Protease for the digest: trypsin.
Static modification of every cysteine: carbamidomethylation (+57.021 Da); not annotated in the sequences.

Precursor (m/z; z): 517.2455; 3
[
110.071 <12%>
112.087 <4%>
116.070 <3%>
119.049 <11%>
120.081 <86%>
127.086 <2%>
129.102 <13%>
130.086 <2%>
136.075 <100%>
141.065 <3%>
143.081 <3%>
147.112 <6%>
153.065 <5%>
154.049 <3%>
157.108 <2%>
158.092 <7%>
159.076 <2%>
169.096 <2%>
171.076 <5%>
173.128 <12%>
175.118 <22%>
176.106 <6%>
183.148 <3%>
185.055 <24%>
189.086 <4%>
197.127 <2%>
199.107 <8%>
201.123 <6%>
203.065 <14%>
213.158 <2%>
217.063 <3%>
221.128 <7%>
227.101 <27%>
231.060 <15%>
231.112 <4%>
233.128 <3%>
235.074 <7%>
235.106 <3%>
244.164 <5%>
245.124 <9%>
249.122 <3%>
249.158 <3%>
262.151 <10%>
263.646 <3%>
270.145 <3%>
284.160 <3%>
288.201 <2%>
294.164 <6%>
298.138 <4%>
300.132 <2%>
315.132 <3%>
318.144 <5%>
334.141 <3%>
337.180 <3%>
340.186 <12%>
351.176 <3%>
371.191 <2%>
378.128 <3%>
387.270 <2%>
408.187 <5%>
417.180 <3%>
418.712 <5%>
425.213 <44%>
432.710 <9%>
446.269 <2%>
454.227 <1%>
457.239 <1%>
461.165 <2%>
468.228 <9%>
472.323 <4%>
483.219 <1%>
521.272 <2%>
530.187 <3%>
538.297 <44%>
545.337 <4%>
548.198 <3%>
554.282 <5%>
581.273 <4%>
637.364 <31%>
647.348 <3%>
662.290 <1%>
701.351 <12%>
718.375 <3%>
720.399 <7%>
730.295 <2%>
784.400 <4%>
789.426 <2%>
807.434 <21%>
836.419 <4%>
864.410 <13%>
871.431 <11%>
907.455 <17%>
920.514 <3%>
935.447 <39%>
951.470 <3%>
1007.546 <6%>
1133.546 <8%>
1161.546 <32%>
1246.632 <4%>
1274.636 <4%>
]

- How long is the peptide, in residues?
  It contains 13 residues.

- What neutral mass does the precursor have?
  1548.715 Da, from (m/z − 1.00728) × 3.

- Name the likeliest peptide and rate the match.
  DDFTSLSM(+15.99)VLYSR, probability 0.99

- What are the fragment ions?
  112.087 imm R-NH3 | 120.081 imm F | 136.075 imm Y | 157.108 y1-H2O | 158.092 y1-NH3 | 171.076 internal TS-H2O | 173.128 internal SL-CO | 175.118 y1 | 189.086 internal TS | 201.123 internal SL | 203.065 a2 | 213.158 internal VL | 217.063 internal SM(+15.99)-H2O | 221.128 internal FT-CO | 231.060 b2 | 231.112 internal FT-H2O | 235.074 internal SM(+15.99) | 245.124 y2-NH3 | 249.122 internal FT | 262.151 y2 | 334.141 internal SM(+15.99)V | 378.128 b3 | 408.187 y3-NH3 | 425.213 y3 | 461.165 b4-H2O | 521.272 y4-NH3 | 538.297 y4 | 548.198 b5-H2O | 637.364 y5 | 720.399 y6-CH4SO | 784.400 y6 | 807.434 y7-CH4SO | 871.431 y7 | 920.514 y8-CH4SO | 1007.546 y9-CH4SO